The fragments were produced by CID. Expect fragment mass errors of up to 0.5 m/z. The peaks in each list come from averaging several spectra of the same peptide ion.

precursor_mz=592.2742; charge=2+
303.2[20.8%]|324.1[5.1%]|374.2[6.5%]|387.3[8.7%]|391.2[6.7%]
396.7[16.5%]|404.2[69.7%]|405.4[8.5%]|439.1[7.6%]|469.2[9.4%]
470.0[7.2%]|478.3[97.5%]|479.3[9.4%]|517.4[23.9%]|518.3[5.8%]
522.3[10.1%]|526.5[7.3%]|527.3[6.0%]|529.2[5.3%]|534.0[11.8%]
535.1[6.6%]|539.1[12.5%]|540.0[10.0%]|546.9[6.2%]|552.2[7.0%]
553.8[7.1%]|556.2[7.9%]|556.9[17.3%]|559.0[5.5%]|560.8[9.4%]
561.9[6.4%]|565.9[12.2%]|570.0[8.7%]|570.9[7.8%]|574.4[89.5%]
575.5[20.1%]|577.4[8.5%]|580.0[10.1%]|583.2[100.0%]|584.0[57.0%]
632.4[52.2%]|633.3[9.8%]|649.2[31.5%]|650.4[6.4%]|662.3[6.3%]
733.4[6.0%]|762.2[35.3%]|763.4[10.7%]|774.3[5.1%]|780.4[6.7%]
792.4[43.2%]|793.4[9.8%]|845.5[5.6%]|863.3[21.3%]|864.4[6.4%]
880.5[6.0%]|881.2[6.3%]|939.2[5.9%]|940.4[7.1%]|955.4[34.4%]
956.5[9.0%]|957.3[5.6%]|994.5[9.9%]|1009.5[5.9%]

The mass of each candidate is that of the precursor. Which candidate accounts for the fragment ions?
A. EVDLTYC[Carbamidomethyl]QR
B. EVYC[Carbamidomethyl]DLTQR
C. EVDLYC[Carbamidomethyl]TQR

Answer: B, EVYC[Carbamidomethyl]DLTQR.

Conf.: 99%
Marked peaks: 583.2 is precursor-H2O^2+; 478.3 is y7^2+; 404.2 is y3; 632.4 is y5; 792.4 is y6; 955.4 is y7; 649.2 is b5-H2O; 517.4 is y4; 863.3 is b7-H2O; 303.2 is y2; 396.7 is y6^2+; 793.4 is y6 isotope; 633.3 is y5 isotope; 956.5 is y7 isotope; 387.3 is y3-NH3; 405.4 is y3 isotope; 552.2 is b4; 780.4 is b6; 374.2 is b3-H2O; 864.4 is b7-H2O isotope; 1009.5 is b8; 518.3 is y4 isotope; 774.3 is y6-H2O